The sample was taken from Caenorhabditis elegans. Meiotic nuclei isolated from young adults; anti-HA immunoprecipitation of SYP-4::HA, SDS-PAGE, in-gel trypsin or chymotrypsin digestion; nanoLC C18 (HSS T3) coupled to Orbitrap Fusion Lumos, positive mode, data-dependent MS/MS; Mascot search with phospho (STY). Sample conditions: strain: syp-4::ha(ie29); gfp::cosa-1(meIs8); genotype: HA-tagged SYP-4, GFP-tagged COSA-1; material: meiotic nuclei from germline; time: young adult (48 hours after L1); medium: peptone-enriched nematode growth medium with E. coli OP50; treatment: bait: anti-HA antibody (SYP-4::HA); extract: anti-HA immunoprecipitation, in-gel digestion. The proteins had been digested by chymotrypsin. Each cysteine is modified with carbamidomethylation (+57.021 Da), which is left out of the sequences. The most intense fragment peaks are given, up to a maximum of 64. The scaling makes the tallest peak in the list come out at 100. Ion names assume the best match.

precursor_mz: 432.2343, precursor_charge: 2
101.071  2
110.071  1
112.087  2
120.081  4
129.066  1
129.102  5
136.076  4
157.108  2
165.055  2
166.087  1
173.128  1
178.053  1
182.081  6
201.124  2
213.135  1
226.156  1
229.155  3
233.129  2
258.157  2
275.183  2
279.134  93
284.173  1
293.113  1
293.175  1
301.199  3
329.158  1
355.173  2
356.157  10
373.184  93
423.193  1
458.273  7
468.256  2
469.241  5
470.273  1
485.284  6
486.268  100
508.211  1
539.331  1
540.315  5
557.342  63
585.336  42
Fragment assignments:
182.081	y1 +Y
279.134	y2 +P
258.157	b2 +RT
373.184	b3 +D
486.268	b4 +L
585.336	b5 +V
293.175	b5^2+
355.173	b3-H2O
356.157	b3-NH3
468.256	b4-H2O
469.241	b4-NH3
458.273	a4
557.342	a5
112.087	immonium R-NH3
136.076	immonium Y
Call: RTDLVPY (prob. 99%)
Modifications: none
Elemental formula: C39H62N10O12
Theoretical neutral mass: 862.4549 Da
Organism: Caenorhabditis elegans
Precursor neutral mass: 862.454 Da